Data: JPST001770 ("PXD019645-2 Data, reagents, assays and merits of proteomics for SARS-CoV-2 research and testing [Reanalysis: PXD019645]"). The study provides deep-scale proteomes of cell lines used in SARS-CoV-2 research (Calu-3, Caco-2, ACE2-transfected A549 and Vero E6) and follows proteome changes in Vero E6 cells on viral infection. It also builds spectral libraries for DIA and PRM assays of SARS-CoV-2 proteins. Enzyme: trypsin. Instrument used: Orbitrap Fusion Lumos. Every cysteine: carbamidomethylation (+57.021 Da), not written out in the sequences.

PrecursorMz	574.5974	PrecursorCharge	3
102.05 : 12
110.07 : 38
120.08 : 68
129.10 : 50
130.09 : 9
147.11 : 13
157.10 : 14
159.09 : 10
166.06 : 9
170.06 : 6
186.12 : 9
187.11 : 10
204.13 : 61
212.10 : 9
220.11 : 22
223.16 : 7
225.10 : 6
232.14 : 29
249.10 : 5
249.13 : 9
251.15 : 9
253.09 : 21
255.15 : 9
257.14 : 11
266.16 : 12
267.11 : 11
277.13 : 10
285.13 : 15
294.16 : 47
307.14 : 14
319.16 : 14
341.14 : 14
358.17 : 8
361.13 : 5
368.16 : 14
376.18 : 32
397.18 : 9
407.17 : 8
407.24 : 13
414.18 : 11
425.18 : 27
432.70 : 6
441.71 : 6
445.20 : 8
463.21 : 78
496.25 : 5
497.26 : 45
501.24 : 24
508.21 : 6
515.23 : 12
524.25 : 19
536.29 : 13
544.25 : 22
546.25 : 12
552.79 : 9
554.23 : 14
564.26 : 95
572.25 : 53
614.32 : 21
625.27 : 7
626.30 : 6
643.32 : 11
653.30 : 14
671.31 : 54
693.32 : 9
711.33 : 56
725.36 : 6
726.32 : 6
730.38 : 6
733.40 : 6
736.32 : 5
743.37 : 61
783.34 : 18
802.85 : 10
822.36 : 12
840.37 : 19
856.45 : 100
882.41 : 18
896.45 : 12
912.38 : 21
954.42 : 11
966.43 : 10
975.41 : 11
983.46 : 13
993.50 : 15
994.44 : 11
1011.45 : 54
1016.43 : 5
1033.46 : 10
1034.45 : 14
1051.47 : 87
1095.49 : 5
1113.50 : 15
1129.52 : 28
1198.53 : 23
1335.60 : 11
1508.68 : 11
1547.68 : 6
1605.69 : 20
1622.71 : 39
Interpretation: VGTEHFPNEFTSGDGK (almost certain)
Error: +0.6 ppm
Cleavages seen: 14 of 15
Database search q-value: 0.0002
Precursor neutral mass: 1720.770 Da
Order taken from the database: T3-E4
Matched peaks: {"102.05": "imm E", "110.07": "imm H", "120.08": "imm F", "129.10": "a2", "130.09": "y1-NH3", "147.11": "y1", "157.10": "b2", "186.12": "y2-H2O", "187.11": "y2-NH3", "204.13": "y2", "212.10": "internal PN", "249.10": "internal EH-H2O", "257.14": "internal HF-CO", "267.11": "internal EH", "285.13": "internal HF", "319.16": "y3", "341.14": "internal PNE", "358.17": "y4-H2O", "368.16": "internal TEH", "376.18": "y4", "414.18": "internal EHF", "425.18": "internal GTEH", "432.70": "b8-H2O 2+", "441.71": "b8 2+", "445.20": "y5-H2O", "463.21": "y5", "496.25": "a5", "515.23": "internal TEHF", "524.25": "b5", "546.25": "y6-H2O", "564.26": "y6", "643.32": "a6", "653.30": "b6-H2O", "671.31": "b6", "693.32": "y7-H2O", "711.33": "y7", "783.34": "y14 2+", "802.85": "y15-H2O 2+", "822.36": "y8-H2O", "840.37": "y8", "882.41": "b8", "954.42": "y9", "983.46": "a9", "1011.45": "b9", "1033.46": "y10-H2O", "1034.45": "y10-NH3", "1051.47": "y10", "1198.53": "y11", "1335.60": "y12", "1547.68": "y14-H2O", "1605.69": "y15-NH3", "1622.71": "y15"}